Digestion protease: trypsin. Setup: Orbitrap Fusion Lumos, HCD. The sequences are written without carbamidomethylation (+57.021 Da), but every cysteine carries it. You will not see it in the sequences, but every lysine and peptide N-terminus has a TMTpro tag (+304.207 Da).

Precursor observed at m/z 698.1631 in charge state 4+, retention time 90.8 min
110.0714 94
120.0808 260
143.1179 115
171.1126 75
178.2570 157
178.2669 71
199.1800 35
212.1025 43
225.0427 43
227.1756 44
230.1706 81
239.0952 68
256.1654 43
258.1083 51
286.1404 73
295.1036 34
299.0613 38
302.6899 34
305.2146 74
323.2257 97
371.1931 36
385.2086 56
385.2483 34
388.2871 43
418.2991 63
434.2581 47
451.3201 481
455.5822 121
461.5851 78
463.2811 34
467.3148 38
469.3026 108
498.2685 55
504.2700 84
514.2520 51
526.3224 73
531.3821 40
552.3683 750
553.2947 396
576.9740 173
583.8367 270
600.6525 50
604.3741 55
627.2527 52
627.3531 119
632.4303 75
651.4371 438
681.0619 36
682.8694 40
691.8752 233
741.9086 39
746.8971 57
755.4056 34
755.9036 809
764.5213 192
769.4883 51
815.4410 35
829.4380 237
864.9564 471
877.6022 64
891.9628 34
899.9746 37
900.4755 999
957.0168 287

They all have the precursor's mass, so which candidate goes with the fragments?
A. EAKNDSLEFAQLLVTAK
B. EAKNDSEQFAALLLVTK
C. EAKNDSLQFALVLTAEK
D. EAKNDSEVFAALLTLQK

B, EAKNDSEQFAALLLVTK.

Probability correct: 99%
Peaks accounted for: 451.32 is y1; 552.37 is y2; 651.44 is y3; 764.52 is y4; 877.60 is y5; 434.26 is b1; 469.30 is b3²⁺; 526.32 is b4²⁺; 583.84 is b5²⁺; 627.35 is b6²⁺; 691.88 is b7²⁺; 755.90 is b8²⁺; 829.44 is b9²⁺; 864.96 is b10²⁺; 900.48 is b11²⁺; 957.02 is b12²⁺; 682.87 is b7-H2O²⁺; 746.90 is b8-H2O²⁺; 891.96 is b11-NH3²⁺; 199.18 is int LL-CO; 227.18 is int LL; 256.17 is int AAL; 258.11 is int EQ; 120.08 is imm. F; 305.21 is cleaved tag